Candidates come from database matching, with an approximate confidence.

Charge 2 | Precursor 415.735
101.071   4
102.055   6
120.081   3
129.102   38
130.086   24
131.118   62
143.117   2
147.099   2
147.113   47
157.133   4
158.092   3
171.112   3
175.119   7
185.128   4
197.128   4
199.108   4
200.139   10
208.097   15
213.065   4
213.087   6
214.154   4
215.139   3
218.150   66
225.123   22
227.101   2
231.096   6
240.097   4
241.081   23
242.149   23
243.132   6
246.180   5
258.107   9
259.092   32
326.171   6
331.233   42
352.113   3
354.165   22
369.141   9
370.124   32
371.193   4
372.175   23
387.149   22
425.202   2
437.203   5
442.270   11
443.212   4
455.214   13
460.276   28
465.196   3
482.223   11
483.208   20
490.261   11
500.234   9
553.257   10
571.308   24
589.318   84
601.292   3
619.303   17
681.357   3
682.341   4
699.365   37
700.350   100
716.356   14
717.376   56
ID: LQEEIAK
Conf.: 65%
Also possible: LQEELAK (15%); IQEEIAK (15%)
Annotation under the best match: 147.113 = y1 | 218.150 = y2 | 331.233 = y3 | 460.276 = y4 | 589.318 = y5 | 717.376 = y6 | 242.149 = b2 | 371.193 = b3 | 500.234 = b4 | 129.102 = y1-H2O | 130.086 = y1-NH3 | 200.139 = y2-H2O | 442.270 = y4-H2O | 571.308 = y5-H2O | 699.365 = y6-H2O | 700.350 = y6-NH3 | 225.123 = b2-NH3 | 354.165 = b3-NH3 | 482.223 = b4-H2O | 483.208 = b4-NH3 | 214.154 = a2 | 157.133 = int. IA-CO | 185.128 = int. IA | 215.139 = int. EI-CO | 231.096 = int. EE-CO | 240.097 = int. QE-H2O | 241.081 = int. EE-H2O | 243.132 = int. EI | 258.107 = int. QE | 259.092 = int. EE | 369.141 = int. QEE-H2O | 372.175 = int. EEI | 387.149 = int. QEE | 443.212 = int. EEIA | 101.071 = immonium Q | 102.055 = immonium E

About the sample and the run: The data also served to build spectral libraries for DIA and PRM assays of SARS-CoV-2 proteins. The proteins had been digested by trypsin. The data come from Orbitrap Fusion Lumos.